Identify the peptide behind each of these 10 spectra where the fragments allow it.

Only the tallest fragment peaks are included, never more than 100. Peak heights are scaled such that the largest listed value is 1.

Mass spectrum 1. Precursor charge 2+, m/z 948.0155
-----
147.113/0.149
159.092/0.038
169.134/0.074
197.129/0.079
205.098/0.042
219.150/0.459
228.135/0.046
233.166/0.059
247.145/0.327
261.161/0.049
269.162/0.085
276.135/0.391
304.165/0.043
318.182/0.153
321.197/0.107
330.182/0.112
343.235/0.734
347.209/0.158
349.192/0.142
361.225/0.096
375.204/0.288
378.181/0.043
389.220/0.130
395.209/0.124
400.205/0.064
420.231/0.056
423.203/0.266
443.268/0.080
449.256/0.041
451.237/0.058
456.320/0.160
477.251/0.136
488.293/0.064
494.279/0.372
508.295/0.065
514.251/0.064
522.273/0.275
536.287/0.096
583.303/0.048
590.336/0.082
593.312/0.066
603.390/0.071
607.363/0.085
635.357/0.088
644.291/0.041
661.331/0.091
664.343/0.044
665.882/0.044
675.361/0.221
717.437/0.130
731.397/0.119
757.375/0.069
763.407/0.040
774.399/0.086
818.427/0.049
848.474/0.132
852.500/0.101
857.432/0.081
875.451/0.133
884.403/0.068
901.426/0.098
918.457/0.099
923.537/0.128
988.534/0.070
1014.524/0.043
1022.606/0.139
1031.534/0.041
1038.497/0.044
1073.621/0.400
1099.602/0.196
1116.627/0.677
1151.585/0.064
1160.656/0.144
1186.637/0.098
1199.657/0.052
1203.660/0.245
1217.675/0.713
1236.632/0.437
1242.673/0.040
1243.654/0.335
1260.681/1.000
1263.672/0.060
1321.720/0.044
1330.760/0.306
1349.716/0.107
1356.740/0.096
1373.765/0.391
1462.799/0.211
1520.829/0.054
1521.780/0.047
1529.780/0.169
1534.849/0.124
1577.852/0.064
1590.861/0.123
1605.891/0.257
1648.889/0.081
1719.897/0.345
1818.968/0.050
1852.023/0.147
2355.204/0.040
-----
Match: FVAGFIGSPK[Carbamyl]MNFLPVK, very likely, 90%
Fragment annotation:
  1260.68 y11
  343.24 y3
  1116.63 y9
  219.15 a2
  276.14 int(AGF)
  1373.77 y12
  494.28 a5
  1243.65 y11-17
  247.15 b2
  375.20 b4
  522.27 b5
  1203.66 y10
  1099.60 y9-17
  456.32 y4
  347.21 a4
  318.18 b3
  147.11 y1
  848.47 y7
  389.22 int(AGFI)
  717.44 y6
  1186.64 y10-17
  1356.74 y12-17
  635.36 b6
  774.40 int(PK[Carbamyl]MNFL)
  607.36 a6
  269.16 int(PK[Carbamyl])
  1648.89 y15
  197.13 int(PV)
  169.13 int(PV-28)
  603.39 y5
  514.25 int(PK[Carbamyl]MN)
  1577.85 y14
  400.21 int(PK[Carbamyl]M)
  233.17 int(FI-28)
  1520.83 y13
  261.16 int(FI)
  228.14 int(VAG)
  205.10 int(GF)
  1242.67 y11-18

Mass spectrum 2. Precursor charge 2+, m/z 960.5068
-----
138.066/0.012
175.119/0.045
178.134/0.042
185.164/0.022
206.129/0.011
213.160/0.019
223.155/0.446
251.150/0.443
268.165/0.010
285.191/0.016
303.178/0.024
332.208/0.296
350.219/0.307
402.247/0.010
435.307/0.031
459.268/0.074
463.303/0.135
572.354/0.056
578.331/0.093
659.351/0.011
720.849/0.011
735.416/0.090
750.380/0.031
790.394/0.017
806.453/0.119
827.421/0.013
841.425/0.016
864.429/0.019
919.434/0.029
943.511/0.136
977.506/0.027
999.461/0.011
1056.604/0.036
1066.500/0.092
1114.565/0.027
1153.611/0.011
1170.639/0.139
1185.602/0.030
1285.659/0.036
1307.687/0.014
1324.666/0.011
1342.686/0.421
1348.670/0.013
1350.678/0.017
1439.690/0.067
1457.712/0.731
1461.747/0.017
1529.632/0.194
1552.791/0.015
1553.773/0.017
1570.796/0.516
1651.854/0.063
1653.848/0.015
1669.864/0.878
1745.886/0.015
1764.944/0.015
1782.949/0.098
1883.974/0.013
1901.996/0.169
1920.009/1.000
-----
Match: HIVIN[Deamidated]GDNLHAYLGVQR, near certain, 99%
Fragment annotation:
  1920.01 parent
  1669.86 y15
  1457.71 y13
  1570.80 y14
  223.16 a2
  251.15 b2
  1342.69 y12
  350.22 b3
  332.21 b3-18
  1170.64 y10
  943.51 y8
  463.30 b4
  806.45 y7
  1782.95 y16
  578.33 b5
  735.42 y6
  459.27 y4
  1651.85 y15-18
  572.35 y5
  175.12 y1
  1056.60 y9
  1285.66 y11
  435.31 a4
  750.38 b7
  1185.60 b11
  977.51 b9
  1114.57 b10
  303.18 y2
  185.16 int(IV-28)
  864.43 b8
  213.16 int(IV)
  1553.77 y14-17
  1461.75 b13
  1745.89 b16
  1552.79 y14-18
  1764.94 y16-18
  1348.67 b12
  720.85 y13-17^2+
  1153.61 y10-17
  1324.67 y12-18
  402.25 y3

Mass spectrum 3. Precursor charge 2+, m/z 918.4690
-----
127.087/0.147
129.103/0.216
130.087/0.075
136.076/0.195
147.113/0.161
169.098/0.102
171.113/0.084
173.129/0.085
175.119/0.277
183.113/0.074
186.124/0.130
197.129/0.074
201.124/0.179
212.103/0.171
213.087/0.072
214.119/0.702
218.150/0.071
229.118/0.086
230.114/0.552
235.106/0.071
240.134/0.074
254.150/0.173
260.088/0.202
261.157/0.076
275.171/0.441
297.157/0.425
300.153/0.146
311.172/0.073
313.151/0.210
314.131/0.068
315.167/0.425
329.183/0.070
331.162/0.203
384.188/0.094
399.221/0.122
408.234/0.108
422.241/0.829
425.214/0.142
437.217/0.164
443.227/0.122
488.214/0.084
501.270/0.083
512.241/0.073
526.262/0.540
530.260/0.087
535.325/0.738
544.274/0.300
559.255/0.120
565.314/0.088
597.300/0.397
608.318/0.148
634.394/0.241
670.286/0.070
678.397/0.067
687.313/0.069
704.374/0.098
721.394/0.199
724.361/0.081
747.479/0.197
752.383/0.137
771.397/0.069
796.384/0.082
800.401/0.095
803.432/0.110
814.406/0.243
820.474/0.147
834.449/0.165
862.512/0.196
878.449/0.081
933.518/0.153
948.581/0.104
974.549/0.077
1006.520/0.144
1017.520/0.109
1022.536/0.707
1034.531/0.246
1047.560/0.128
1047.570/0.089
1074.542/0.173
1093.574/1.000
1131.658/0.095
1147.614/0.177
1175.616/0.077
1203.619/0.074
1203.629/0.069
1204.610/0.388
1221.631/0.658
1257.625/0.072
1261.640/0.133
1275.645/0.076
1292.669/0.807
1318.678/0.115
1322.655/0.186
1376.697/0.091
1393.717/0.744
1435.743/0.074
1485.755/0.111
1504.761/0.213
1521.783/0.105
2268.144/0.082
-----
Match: [Carbamyl]-AVTQTAQAC[Carbamidomethyl]DLVIFGAK, very likely, 85%
Fragment annotation:
  1093.57 y10
  422.24 y4
  1292.67 y12
  1393.72 y13
  535.33 y5
  1022.54 y9
  214.12 b2
  1221.63 y11
  230.11 int(TQ)
  526.26 b5-18
  275.17 y3
  297.16 b3-18
  315.17 b3
  597.30 b6-18
  1204.61 y11-17
  544.27 b5
  814.41 b8
  634.39 y6
  129.10 y1-18
  1504.76 y14-17
  313.15 int(TQT-18)
  331.16 int(TQT)
  747.48 y7
  862.51 y8
  201.12 y2-17
  212.10 int(TQ-18)
  147.11 y1
  425.21 b4-18
  752.38 y14-18^2+
  186.12 a2
  443.23 b4
  1521.78 y14
  1376.70 y13-17
  229.12 int(DL)
  488.21 int(C[Carbamidomethyl]DLV)
  1275.65 y12-17
  261.16 int(IF)
  130.09 y1-17
  1203.62 y11-18
  311.17 int(VTQ-18)
  218.15 y2
  329.18 int(VTQ)

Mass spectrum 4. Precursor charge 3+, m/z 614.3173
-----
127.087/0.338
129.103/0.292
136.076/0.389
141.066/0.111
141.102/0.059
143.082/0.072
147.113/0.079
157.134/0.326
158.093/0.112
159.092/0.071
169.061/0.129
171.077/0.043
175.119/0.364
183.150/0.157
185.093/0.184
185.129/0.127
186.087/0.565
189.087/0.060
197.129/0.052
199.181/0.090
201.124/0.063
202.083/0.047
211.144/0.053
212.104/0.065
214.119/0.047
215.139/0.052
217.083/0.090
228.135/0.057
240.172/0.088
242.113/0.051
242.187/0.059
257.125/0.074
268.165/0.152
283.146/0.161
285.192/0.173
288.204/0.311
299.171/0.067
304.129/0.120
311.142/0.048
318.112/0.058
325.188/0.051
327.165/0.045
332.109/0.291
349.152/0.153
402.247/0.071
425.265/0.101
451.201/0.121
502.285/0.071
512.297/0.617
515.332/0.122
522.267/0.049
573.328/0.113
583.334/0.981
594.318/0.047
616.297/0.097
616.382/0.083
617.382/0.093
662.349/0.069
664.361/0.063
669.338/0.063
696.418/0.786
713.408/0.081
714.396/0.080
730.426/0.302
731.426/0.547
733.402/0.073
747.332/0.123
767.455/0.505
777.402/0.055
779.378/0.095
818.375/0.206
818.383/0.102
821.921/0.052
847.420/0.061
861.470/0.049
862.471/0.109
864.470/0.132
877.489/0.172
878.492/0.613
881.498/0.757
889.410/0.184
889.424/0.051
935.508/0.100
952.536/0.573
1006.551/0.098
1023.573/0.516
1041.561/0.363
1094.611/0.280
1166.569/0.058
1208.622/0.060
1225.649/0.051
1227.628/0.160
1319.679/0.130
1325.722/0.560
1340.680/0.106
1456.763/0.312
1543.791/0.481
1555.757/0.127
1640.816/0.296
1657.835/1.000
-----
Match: LK[Carbamyl]SEDMAAANALASHLR, toss-up, 50%; else [Carbamyl]-LKSEDMAAANALASHLR, long shot, 35%
Fragment annotation (first sequence):
  583.33 y5
  696.42 y6
  881.50 y8
  512.30 y4
  952.54 y9
  1023.57 y10
  767.46 y7
  175.12 y1
  288.20 y2
  332.11 int(SED)
  1094.61 y11
  818.38 b7
  889.41 b8
  285.19 b2
  268.17 b2-17
  864.47 y8-17
  747.33 b6
  158.09 y1-17
  1340.68 y13
  425.27 y3
  935.51 y9-17
  1006.55 y10-17
  616.30 b5
  257.13 int(AAN)
  299.17 int(NAL)
  1208.62 y12-17
  318.11 int(DMA)
  1225.65 y12
  214.12 int(AAA)

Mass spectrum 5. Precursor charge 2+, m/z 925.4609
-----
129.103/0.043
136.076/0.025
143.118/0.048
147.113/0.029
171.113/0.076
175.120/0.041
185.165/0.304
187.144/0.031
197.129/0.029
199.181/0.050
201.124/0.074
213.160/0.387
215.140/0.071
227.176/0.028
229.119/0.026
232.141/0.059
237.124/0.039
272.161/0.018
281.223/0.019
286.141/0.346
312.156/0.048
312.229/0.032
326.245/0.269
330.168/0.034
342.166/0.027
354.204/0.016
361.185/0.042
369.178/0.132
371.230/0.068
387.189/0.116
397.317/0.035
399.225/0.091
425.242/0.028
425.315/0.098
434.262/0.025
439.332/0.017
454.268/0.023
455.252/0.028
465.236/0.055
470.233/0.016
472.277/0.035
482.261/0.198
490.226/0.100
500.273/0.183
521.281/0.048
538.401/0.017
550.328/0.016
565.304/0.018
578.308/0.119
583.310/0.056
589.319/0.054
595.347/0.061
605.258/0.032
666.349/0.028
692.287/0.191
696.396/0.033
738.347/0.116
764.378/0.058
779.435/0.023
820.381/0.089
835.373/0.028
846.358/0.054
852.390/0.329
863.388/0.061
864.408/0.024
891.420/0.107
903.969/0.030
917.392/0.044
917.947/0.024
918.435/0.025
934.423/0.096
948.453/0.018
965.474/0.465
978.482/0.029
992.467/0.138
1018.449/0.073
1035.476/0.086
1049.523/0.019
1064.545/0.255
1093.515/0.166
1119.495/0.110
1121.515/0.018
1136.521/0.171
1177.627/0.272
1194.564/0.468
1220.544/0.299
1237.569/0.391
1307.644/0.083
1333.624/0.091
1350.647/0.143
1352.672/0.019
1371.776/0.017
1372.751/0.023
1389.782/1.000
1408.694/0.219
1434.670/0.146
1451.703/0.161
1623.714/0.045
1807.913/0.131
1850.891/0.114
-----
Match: GLDITITTTAK[Carbamyl]SDEEGR, very likely, 90%
Fragment annotation:
  1237.57 y11
  286.14 b3
  1220.54 y11-17
  482.26 b5-18
  692.29 y6
  500.27 b5
  1136.52 y10
  1451.70 y13
  1434.67 y13-17
  1350.65 y12
  1119.50 y10-17
  490.23 y4
  934.42 y8
  1333.62 y12-17
  399.23 b4
  1035.48 y9
  171.11 b2
  1018.45 y9-17
  371.23 a4
  595.35 b6-18
  863.39 y7
  232.14 y2
  846.36 y7-17
  143.12 a2
  312.16 int(DIT-18)
  917.39 y8-17
  361.19 y3
  175.12 y1
  472.28 a5
  330.17 int(DIT)
  696.40 b7-18
  605.26 y5

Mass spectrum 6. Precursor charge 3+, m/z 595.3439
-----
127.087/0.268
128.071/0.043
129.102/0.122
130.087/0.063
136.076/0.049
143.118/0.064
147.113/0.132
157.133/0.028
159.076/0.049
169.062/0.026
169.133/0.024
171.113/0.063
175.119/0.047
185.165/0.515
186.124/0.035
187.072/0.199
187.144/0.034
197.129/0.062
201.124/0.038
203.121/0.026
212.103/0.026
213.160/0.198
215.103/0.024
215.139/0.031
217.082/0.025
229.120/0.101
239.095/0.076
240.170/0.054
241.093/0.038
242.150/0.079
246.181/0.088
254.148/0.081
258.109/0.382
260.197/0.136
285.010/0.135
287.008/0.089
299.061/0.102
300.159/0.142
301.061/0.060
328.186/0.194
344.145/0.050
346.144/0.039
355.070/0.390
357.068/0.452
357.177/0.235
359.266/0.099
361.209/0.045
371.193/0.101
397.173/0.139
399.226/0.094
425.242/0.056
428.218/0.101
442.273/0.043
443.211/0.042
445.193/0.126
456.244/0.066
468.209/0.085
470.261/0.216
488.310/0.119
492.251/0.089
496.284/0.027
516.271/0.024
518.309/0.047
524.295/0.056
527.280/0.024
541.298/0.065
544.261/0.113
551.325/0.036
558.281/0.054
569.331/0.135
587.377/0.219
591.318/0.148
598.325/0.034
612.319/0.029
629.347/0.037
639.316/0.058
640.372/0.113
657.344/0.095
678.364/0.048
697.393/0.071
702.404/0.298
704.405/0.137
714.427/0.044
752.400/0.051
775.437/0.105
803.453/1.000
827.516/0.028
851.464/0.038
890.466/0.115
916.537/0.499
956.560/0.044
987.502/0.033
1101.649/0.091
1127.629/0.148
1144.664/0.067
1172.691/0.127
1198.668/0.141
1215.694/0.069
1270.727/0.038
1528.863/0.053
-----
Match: unidentified

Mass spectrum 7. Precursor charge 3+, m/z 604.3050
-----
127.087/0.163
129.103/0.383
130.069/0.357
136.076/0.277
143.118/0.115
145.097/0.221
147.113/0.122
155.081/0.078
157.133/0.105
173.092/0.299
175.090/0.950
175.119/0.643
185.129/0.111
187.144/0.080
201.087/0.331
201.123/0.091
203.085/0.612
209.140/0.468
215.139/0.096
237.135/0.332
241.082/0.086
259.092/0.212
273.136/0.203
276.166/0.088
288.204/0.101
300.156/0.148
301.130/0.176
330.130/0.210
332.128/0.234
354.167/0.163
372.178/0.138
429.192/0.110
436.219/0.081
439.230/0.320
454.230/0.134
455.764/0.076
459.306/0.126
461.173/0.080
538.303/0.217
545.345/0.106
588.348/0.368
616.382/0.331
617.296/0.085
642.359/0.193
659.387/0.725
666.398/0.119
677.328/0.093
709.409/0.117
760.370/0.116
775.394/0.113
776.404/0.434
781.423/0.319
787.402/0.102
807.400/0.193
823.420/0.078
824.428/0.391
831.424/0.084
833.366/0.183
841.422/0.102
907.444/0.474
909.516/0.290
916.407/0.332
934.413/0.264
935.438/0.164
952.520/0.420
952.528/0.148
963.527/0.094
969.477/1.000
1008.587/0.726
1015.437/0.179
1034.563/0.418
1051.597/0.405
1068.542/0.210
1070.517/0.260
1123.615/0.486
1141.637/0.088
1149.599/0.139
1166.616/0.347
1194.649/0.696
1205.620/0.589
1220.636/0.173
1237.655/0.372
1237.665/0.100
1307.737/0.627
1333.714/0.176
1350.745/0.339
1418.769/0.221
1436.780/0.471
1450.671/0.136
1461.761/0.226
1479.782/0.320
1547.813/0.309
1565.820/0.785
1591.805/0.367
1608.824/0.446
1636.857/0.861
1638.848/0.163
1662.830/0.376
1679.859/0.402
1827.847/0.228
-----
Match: MAEELADVKDK[Carbamyl]VYTR, likely, 65%; else MAEELADVK[Carbamyl]DKVYTR, long shot, 25%
Fragment annotation (first sequence):
  969.48 b9-18
  175.09 a2
  175.12 y1
  203.09 b2
  1608.82 y13
  952.52 y7
  1034.56 y8-17
  1051.60 y8
  1679.86 y14
  824.43 y6
  1662.83 y14-17
  1237.66 y10
  1591.81 y13-17
  1166.62 y9
  1350.75 y11
  439.23 y3
  1479.78 y12
  136.08 Imm-Y
  332.13 b3
  1461.76 y12-18
  538.30 y4
  330.13 int(AEE)
  807.40 y6-17
  1333.71 y11-17
  1220.64 y10-17
  354.17 int(EEL-18)
  300.16 int(LAD)
  1149.60 y9-17
  372.18 int(EEL)
  429.19 int(ELAD)
  276.17 y2
  831.42 y14-18^2+
  461.17 b4

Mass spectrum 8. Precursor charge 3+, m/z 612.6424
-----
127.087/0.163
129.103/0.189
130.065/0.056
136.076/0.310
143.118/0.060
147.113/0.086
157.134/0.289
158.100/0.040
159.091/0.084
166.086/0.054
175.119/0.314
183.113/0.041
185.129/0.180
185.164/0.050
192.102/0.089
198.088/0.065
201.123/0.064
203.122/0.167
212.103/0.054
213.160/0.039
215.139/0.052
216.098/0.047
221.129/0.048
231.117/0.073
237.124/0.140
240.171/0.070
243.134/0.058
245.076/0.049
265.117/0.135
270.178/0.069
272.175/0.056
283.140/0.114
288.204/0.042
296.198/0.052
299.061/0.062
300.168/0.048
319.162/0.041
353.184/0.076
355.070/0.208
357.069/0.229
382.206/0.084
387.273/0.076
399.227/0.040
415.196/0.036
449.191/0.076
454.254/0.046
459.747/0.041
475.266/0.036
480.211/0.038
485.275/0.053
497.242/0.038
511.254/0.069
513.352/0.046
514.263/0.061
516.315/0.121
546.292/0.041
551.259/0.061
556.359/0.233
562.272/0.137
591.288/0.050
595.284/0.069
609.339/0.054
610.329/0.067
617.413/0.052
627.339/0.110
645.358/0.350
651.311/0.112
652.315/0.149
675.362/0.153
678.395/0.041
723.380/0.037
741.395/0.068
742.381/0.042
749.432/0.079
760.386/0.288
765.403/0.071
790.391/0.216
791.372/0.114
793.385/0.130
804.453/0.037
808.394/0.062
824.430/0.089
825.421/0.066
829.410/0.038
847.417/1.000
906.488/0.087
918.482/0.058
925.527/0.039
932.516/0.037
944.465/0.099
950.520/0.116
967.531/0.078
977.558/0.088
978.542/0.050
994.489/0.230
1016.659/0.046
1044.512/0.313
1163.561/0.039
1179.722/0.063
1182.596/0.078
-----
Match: QK[Carbamyl]VDLNTFSDEEVLR, likely, 70%; else [Carbamyl]-QKVDLNTFSDEEVLR, long shot, 15%
Fragment annotation (first sequence):
  847.42 y7
  645.36 y5
  175.12 y1
  760.39 y6
  994.49 y8
  516.32 y4
  283.14 b2-17
  824.43 b7-18
  382.21 b3-17
  387.27 y3
  741.40 b6
  825.42 b7-18 13C
  514.26 b4
  272.18 a2
  609.34 b5-18
  300.17 b2
  288.20 y2
  742.38 y6-18
  829.41 y7-18
  497.24 b4-17
  723.38 b6-18

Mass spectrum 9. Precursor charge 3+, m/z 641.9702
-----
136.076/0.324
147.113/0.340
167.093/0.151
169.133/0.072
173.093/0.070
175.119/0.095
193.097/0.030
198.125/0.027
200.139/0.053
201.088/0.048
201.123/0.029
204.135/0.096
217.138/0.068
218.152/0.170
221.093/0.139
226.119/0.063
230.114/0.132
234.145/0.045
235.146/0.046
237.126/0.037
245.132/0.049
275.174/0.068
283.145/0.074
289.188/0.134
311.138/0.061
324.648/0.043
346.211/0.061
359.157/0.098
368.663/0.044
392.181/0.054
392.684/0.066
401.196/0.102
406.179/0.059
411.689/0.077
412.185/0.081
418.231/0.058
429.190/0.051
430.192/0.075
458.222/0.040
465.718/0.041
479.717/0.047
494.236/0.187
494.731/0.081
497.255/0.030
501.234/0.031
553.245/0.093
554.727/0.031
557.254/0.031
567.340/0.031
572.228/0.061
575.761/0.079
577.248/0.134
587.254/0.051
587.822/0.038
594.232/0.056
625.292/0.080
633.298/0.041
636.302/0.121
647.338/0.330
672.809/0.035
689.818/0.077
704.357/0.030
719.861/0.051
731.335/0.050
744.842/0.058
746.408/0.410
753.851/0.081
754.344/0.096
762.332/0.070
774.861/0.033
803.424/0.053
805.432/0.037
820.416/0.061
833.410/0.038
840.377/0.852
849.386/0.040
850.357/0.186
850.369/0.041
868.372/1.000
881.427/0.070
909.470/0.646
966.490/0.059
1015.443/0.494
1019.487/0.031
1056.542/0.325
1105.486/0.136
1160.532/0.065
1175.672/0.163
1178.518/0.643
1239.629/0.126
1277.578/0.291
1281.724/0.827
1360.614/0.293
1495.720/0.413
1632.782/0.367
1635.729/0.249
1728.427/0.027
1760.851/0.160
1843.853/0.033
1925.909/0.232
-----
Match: YGAHGTSH[Carbamidomethyl]FYVTQEAAK, likely, 65%
Fragment annotation:
  868.37 b8
  840.38 a8
  909.47 y8
  1178.52 b10
  1015.44 b9
  1495.72 y13
  746.41 y7
  1632.78 y14
  147.11 y1
  647.34 y6
  1056.54 y9
  136.08 Imm-Y
  1360.61 b12-18
  1277.58 b11
  1635.73 b14
  850.36 b8-18
  218.15 y2
  1760.85 y16
  221.09 b2
  289.19 y3
  230.11 int(TQ)
  636.30 parent-17^3+
  401.20 a4
  359.16 int(TQE)
  754.34 b13^2+ 13C
  753.85 b13^2+
  689.82 b12^2+
  430.19 int(TQEA)
  283.15 int(FY-28)
  173.09 int(EA-28)
  311.14 int(FY)
  418.23 y4
  744.84 b13-18^2+
  200.14 y2-18
  719.86 y12^2+
  587.25 b6
  429.19 b4
  201.09 int(EA)
  458.22 int(VTQE)
  193.10 a2
  201.12 y2-17

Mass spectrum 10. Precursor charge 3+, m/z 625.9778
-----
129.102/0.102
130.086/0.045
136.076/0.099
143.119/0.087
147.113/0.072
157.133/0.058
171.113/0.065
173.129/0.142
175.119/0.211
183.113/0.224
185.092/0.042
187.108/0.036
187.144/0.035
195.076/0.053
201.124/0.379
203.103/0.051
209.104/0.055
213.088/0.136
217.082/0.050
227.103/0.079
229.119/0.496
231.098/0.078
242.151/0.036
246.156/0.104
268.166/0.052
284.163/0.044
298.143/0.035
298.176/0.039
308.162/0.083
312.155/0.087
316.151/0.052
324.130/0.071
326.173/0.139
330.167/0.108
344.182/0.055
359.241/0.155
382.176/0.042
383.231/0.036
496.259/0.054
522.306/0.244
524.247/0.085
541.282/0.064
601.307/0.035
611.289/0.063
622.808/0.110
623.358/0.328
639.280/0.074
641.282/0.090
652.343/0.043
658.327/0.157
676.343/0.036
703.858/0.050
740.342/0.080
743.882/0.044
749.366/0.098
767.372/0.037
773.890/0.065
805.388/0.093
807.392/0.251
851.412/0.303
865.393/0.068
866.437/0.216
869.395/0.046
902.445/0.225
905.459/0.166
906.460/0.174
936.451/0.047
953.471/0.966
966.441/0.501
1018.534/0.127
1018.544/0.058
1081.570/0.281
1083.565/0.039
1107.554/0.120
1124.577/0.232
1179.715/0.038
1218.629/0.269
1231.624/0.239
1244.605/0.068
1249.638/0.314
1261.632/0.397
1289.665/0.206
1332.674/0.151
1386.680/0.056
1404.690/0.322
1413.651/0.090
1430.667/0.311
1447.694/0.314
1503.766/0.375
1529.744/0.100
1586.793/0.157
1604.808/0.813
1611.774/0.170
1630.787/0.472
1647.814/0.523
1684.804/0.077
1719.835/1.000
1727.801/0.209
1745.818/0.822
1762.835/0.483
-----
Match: unidentified

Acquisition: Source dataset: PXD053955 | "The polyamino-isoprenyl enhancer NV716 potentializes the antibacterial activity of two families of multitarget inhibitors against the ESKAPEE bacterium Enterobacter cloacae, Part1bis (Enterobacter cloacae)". The sample was prepared from Enterobacter cloacae. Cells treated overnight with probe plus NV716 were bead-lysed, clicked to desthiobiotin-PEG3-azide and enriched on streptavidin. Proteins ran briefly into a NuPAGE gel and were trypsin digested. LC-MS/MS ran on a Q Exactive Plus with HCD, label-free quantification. Proteins were proteolysed with trypsin. Acquired on Q Exactive Plus. These are deconvoluted peaks, so an ion of higher charge, the precursor included, can appear at its 1+ m/z.